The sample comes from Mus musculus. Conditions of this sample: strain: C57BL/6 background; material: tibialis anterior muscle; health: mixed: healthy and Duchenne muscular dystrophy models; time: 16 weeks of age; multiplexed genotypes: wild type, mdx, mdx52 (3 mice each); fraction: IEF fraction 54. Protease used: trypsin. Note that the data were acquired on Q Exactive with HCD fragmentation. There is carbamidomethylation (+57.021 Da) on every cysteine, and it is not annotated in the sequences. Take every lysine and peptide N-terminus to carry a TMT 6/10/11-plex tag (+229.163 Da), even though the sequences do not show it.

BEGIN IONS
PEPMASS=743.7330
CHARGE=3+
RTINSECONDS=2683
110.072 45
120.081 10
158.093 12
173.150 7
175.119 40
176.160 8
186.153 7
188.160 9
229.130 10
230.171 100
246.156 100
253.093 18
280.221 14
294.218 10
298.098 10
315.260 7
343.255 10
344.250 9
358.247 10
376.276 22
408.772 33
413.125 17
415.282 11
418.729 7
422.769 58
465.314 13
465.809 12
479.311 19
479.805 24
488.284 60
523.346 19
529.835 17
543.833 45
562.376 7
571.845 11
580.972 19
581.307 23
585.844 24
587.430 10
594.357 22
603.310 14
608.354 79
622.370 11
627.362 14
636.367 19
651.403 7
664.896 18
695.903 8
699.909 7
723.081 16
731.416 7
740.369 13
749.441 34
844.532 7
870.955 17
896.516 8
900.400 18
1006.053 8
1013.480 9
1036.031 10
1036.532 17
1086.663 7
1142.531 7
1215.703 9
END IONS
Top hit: KQELEEICHDLEAR picked at isotope +1
Estimated confidence: probable, 90%
Lower-ranked matches: -
Elemental formula: C89[13C]8H160N24[15N]2O31S
Monoisotopic mass: 2227.1673 Da
Explained intensity: 60%
Cleavages seen: 12 of 13
Neutral mass: 2228.177 Da (M+1 peak)
Explained peaks:
  110.072 imm H
  158.093 y1-NH3+
  175.119 y1+
  229.130 y2-NH3+
  230.171 whole tag
  246.156 y2+
  253.093 internal HD
  294.218 b1++
  298.098 internal CH
  358.247 b2++
  413.125 internal CHD
  422.769 b3++
  479.311 b4++
  488.284 y4+
  543.833 b5++
  587.430 b1+
  603.310 y5+
  608.354 b6++
  664.896 b7++
  740.369 y6+
  844.532 b3+
  870.955 b10++
  900.400 y7+
  1013.480 y8+
  1086.663 b5+
  1142.531 y9+
  1215.703 b6+